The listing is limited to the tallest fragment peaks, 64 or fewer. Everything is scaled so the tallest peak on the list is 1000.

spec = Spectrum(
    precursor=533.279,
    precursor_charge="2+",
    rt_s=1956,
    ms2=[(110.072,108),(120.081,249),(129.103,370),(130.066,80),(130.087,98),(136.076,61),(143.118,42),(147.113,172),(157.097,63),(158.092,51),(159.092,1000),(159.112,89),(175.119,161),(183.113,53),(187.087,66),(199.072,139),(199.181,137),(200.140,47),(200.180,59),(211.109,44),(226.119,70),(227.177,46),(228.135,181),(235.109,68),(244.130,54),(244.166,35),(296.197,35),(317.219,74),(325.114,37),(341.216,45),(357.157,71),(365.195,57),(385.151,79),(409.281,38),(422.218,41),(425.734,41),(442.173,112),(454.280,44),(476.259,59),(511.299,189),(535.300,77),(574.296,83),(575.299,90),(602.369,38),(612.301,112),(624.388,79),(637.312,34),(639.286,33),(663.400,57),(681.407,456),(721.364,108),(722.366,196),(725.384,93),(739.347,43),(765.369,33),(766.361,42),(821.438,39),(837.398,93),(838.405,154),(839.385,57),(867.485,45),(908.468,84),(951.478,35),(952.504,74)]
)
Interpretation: TN(-17.03)WGIGHGIK 0.75; else none of these 0.25
Peak annotations: 110.072 is Imm-H; 129.103 is y1-H2O; 130.087 is y1-NH3; 147.113 is y1; 159.092 is Imm-W; 199.072 is b2; 228.135 is int GIG; 317.219 is y3; 357.157 is a3; 365.195 is int GIGH; 385.151 is b3; 425.734 is y8-NH3++; 442.173 is b4; 454.280 is y4; 511.299 is y5; 624.388 is y6; 681.407 is y7; 867.485 is y8

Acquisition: The origin of the sample is Arabidopsis thaliana. Sample conditions: strain: Col-0; genotype: wild type; treatment: 15N metabolic labelling. Digestion of the proteins employed trypsin. Run on Orbitrap Exploris 240, fragmented with HCD.